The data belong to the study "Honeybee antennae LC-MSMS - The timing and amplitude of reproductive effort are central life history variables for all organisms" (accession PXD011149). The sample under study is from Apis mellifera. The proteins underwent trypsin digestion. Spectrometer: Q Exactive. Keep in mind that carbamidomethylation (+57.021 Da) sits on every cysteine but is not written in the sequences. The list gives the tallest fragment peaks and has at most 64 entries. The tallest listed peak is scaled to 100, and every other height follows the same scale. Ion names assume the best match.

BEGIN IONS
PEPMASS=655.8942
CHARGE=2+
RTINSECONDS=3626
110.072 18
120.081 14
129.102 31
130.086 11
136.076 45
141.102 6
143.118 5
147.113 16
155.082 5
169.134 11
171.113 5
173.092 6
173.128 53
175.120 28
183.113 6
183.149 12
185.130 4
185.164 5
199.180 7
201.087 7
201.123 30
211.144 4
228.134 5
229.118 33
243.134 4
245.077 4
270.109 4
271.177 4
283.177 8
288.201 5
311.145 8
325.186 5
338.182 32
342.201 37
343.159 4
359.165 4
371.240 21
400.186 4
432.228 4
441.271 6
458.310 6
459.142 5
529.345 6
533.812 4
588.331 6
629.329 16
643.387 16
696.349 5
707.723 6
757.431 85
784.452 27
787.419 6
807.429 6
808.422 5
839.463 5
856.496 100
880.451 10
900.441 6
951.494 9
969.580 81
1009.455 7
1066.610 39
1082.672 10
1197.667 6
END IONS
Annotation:
143.118 int. GI-CO
171.113 int. GI
175.120 y1
201.123 a2
229.118 b2
271.177 y2-NH3
288.201 y2
342.201 b3
441.271 int. DILV
458.310 y4
529.345 y5
643.387 y6
757.431 y7
839.463 y8-NH3
856.496 y8
969.580 y9
1082.672 y10
Proposed peptide: IDILVNNAGILR [secure]
PTMs: none
Calculated monoisotopic mass: 1309.7718 Da
Precursor mass error: +1.6 ppm
Backbone bonds with an ion: 9 of 11
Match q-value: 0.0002
Protein's organism: Apis mellifera
Measured neutral mass: 1309.774 Da
Stretches of unproven order: I1-D2, G9-I10